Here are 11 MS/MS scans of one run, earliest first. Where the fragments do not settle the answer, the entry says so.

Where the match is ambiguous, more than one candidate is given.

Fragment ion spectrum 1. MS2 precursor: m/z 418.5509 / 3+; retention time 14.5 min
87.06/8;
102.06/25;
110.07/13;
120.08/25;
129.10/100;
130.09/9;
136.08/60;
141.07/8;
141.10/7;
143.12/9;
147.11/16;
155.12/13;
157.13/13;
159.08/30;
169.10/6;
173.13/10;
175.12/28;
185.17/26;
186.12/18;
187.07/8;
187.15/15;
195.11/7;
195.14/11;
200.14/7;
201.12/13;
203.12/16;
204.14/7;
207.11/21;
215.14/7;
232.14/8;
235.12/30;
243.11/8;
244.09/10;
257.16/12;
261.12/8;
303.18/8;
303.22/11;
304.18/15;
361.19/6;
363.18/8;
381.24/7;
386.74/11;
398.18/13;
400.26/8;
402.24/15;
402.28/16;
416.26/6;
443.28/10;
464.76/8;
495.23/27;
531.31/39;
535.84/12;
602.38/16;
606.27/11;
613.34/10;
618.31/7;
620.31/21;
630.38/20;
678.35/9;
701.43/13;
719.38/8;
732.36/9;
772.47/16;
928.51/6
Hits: no peptide assigned
Observed mass: 1252.631 Da

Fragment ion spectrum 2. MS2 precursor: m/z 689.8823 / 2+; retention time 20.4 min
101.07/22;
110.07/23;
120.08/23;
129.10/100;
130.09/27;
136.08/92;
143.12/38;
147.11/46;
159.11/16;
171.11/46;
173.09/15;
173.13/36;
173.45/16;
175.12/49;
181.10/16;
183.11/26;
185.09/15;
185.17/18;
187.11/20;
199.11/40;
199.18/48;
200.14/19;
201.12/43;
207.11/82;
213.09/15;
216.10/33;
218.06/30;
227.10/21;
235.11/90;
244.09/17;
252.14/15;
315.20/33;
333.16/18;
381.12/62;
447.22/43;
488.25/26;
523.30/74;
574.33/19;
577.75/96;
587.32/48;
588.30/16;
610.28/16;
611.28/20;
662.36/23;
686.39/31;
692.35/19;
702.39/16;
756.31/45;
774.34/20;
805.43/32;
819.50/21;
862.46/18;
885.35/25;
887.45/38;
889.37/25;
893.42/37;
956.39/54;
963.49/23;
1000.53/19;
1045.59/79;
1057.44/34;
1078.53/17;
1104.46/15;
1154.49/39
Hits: no confident match
Observed mass: 1377.750 Da

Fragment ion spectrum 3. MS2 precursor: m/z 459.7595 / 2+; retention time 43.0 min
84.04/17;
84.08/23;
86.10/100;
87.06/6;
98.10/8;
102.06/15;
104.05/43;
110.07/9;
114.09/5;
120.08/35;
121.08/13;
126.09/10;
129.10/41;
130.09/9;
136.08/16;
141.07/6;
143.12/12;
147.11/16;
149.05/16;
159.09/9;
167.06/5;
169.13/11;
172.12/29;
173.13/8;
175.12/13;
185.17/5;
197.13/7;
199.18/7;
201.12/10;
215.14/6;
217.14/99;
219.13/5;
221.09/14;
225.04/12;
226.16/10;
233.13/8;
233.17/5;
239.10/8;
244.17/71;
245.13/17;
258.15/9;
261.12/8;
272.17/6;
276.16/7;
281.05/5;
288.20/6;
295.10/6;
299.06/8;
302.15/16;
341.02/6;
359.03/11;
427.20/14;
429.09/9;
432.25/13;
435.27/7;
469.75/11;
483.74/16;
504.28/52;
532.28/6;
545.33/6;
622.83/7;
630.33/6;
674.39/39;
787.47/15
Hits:
- MLGIPYPK (confidence 85%)
PTMs: none
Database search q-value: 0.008
Observed mass: 917.504 Da
Fragment assignments:
147.11: y1
244.17: y2
504.28: y4
674.39: y6
787.47: y7
245.13: b2
302.15: b3
129.10: y1-H2O
130.09: y1-NH3
226.16: y2-H2O
217.14: a2
233.13: internal PY-CO
261.12: internal PY
84.08: K-NH3 immonium
86.10: L/I immonium
104.05: M immonium
136.08: Y immonium

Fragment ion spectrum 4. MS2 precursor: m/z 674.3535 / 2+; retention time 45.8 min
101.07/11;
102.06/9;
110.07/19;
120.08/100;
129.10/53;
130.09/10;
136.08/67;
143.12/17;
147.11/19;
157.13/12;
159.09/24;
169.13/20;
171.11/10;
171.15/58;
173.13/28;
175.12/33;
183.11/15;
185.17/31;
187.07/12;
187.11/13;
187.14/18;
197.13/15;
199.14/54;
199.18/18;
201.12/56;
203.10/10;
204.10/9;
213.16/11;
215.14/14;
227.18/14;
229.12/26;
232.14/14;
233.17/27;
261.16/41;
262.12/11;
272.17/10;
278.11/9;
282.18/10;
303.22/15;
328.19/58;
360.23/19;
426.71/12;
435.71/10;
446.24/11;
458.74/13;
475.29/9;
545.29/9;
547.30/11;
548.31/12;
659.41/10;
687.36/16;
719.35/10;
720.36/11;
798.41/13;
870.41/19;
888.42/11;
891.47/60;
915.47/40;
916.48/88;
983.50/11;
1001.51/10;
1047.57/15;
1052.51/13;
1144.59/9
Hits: not identified
Observed mass: 1346.692 Da

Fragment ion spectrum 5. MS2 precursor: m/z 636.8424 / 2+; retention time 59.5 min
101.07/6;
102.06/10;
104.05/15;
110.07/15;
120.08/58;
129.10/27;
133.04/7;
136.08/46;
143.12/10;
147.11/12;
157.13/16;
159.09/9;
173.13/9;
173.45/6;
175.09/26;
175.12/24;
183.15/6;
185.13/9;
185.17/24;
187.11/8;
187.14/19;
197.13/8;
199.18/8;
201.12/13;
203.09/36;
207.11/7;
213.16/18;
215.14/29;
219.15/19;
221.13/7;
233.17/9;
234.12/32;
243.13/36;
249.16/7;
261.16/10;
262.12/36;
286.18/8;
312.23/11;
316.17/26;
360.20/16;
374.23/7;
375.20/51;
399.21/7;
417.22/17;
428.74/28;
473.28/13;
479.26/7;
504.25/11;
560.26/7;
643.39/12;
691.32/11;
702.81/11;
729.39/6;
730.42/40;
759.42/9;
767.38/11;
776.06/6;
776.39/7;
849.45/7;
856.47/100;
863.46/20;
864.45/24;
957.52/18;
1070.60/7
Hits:
- MALTPGVEWIR (confidence 80%)
Observed mass: 1271.670 Da
Fragment assignments:
175.12: y1
759.42: y6
856.47: y7
428.74: y7++
957.52: y8
479.26: y8++
1070.60: y9
203.09: b2
316.17: b3
417.22: b4
399.21: b4-H2O
175.09: a2
286.18: internal ALT
102.06: E immonium
104.05: M immonium
159.09: W immonium

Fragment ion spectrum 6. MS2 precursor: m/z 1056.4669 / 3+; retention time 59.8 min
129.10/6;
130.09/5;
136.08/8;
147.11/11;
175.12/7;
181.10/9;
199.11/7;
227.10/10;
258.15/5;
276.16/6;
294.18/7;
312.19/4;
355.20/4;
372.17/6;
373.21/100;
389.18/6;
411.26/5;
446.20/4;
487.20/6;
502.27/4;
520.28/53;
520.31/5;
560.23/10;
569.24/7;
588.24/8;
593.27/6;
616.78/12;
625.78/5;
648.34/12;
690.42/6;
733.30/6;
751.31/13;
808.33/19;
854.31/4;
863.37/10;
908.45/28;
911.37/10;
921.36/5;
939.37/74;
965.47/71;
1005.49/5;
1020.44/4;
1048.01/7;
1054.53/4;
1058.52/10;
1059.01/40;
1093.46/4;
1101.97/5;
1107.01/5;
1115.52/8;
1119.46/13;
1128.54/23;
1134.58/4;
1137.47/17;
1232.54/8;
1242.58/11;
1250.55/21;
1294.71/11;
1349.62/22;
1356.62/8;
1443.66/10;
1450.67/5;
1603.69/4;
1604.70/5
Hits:
- AYHDTYGMPTIVTNC[+57.0215]SNNYGPYQFPEK (confidence 75%)
- AYHDTYGMPTLVTNC[+57.0215]SNNYGPYQFPEK (confidence 25%)
Mass alone cannot separate the I and L versions.
Observed mass: 3166.379 Da
Fragment assignments, taking the likeliest candidate:
147.11: y1
276.16: y2
373.21: y3
520.28: y4
648.34: y5
908.45: y7
965.47: y8
1128.54: y9
1242.58: y10
1356.62: y11
1443.66: y12
1603.69: y13
372.17: b3
487.20: b4
588.24: b5
751.31: b6
808.33: b7
939.37: b8
1137.47: b10
569.24: b10++
1250.55: b11
625.78: b11++
1349.62: b12
1450.67: b13
1020.44: b18++
1101.97: b19++
129.10: y1-H2O
130.09: y1-NH3
258.15: y2-H2O
355.20: y3-H2O
502.27: y4-H2O
733.30: b6-H2O
921.36: b8-H2O
1119.46: b10-H2O
560.23: b10-H2O++
1232.54: b11-H2O
616.78: b11-H2O++
1093.46: b19-NH3++
911.37: a8
181.10: internal PT-H2O
199.11: internal PT
227.10: internal PE
294.18: internal PTI-H2O
312.19: internal PTI
389.18: internal PYQ
411.26: internal PTIV
446.20: internal GPYQ
136.08: Y immonium
1604.70: y13 iso1

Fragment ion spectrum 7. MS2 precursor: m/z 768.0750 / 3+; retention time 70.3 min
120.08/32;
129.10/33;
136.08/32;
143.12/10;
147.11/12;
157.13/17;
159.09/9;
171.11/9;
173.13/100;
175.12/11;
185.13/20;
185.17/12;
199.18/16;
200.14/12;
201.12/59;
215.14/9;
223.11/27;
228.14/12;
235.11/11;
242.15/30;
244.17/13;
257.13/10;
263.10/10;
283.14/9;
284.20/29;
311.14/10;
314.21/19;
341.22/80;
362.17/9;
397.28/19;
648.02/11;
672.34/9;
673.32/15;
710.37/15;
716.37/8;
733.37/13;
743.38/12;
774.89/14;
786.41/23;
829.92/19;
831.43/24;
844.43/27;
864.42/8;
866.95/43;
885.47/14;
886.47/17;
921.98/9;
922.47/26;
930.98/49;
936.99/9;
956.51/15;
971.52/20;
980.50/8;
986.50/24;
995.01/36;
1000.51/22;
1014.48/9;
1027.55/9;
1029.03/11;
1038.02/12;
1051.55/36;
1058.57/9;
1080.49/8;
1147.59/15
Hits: none found
Observed mass: 2301.203 Da

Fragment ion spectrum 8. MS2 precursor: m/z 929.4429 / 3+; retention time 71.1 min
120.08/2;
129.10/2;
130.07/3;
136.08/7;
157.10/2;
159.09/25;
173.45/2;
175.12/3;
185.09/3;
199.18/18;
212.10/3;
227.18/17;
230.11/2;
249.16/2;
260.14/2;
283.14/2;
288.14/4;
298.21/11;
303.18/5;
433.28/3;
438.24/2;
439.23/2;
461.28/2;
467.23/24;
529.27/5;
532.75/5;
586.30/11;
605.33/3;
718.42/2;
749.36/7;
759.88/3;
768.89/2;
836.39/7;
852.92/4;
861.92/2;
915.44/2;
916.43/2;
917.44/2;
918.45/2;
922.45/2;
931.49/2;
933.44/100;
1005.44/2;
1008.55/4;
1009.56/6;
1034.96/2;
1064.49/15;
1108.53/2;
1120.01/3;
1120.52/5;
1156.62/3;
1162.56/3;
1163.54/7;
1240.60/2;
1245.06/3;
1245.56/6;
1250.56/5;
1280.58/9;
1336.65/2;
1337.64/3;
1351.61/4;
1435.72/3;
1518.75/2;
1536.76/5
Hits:
- ILAYSGLMDDKEVTWMPSYGPEQR (confidence 99%)
PTMs: none
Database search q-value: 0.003
Observed mass: 2785.307 Da
Fragment assignments:
175.12: y1
303.18: y2
529.27: y4
586.30: y5
749.36: y6
836.39: y7
933.44: y8
467.23: y8++
1064.49: y9
532.75: y9++
1250.56: y10
1351.61: y11
1034.96: y17++
1120.01: y19++
1245.06: y21++
1280.58: y22++
227.18: b2
298.21: b3
461.28: b4
605.33: b6
718.42: b7
1336.65: b12
1435.72: b13
1536.76: b14
768.89: b14++
861.92: b15++
915.44: y8-H2O
1518.75: b14-H2O
759.88: b14-H2O++
852.92: b15-H2O++
918.45: b16-H2O++
199.18: a2
433.28: a4
157.10: internal PS-CO
185.09: internal PS
260.14: internal TW-CO
288.14: internal TW
136.08: Y immonium
159.09: W immonium
1120.52: y19++ iso1
1245.56: y21++ iso1
1337.64: b12 iso1

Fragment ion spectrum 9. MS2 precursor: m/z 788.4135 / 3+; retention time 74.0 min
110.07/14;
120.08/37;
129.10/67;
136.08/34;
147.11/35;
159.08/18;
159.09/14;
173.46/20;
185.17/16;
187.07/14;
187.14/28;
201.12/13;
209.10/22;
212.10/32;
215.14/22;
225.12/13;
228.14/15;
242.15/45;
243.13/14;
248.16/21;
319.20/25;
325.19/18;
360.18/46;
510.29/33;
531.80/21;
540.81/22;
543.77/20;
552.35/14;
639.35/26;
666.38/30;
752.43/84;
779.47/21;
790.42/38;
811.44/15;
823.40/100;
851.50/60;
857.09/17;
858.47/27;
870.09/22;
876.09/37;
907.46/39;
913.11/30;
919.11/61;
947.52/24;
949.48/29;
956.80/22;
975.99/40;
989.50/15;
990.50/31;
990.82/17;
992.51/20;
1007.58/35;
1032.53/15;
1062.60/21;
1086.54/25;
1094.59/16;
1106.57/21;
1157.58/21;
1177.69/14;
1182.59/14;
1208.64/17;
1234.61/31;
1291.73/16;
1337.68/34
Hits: unknown
Observed mass: 2362.219 Da

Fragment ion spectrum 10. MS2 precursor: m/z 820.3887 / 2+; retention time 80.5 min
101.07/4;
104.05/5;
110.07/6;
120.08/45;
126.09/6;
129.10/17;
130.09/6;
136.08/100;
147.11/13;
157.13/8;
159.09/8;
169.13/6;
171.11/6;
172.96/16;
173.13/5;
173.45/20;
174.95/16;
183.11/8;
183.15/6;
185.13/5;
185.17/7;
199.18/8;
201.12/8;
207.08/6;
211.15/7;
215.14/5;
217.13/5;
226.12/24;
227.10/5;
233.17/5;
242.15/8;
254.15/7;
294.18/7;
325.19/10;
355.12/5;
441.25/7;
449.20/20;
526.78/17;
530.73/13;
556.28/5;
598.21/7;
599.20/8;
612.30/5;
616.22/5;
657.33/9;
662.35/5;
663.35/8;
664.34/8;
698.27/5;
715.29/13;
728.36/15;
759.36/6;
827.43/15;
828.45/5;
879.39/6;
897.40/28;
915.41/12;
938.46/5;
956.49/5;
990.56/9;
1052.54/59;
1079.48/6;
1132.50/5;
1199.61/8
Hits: none found
Observed mass: 1638.763 Da
Several fragments fit a peptide of similar m/z: QQDEDVLSYALFPQVATDFFK [z=3] - y1 147.11, y2 294.18, y3 441.25, y4 556.28, b5 616.22, y5 657.33, b6 715.29, y6 728.36, y7 827.43, b8 915.41, y9 1052.54, y10 1199.61

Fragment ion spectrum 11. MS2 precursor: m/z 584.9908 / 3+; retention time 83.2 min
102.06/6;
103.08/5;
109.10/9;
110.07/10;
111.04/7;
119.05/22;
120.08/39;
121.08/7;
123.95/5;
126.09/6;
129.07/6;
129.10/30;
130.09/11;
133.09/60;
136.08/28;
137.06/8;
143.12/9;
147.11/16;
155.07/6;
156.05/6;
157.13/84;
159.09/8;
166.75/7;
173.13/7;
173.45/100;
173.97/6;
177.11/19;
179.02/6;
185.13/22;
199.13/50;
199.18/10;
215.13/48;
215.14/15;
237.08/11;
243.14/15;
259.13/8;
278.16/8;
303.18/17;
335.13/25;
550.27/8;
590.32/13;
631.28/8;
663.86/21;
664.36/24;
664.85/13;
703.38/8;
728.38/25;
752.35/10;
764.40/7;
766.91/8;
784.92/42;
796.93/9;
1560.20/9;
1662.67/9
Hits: no peptide assigned
Observed mass: 1751.951 Da

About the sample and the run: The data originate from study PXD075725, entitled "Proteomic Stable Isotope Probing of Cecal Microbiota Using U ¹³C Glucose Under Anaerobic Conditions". Sample details: organism: mouse cecal microbiota; treatment: 100% U-13C glucose labelling; medium: deoxygenated M9 medium with 0.3 g/L sodium thioglycolate; setting: anaerobic incubation. Digestion: trypsin. Instrument: Orbitrap Fusion Lumos (fragmentation by HCD).